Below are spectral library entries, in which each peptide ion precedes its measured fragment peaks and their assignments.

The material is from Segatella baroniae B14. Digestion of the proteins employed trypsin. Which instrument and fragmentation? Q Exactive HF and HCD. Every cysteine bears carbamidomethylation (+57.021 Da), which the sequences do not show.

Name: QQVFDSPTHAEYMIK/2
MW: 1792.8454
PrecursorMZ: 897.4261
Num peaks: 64
129.102 52 y1-H2O
130.086 14 y1-NH3
147.113 23 y1
173.128 100
201.123 82
239.113 24 b2-H2O
240.097 34 b2-NH3
242.186 14 y2-H2O
257.124 28 b2
260.196 18 y2
284.160 74
302.170 46
311.171 17
338.180 13 b3-H2O
339.165 34 b3-NH3
356.193 15 b3
371.228 16
383.228 56
401.238 20
554.299 16 y4
576.333 32
577.338 34
588.790 14 y10^2+
600.274 20 b5-H2O
611.777 18 b11-H2O^2+
690.421 16
693.307 29 b12-H2O^2+
754.378 16 y6
830.350 12
840.437 13
888.425 39 prec-H2O^2+
888.920 64 prec-NH3^2+
903.470 18
990.528 23
991.529 27
1089.537 47 y9
1094.535 13
1095.545 15
1104.555 15
1105.555 38
1106.557 59
1146.553 12
1147.543 14
1176.578 63 y10
1209.569 16
1210.574 31
1218.598 17
1223.528 17 b11-NH3
1274.603 12
1275.609 16
1291.613 64
1292.615 95
1309.643 20
1386.590 17 b12-NH3
1390.690 20
1391.686 55
1392.691 70
1422.722 14
1438.667 42 y12
1491.757 14
1517.637 16 b13-NH3
1537.732 24 y13
1551.766 15
1592.815 16
P(correct): 0.99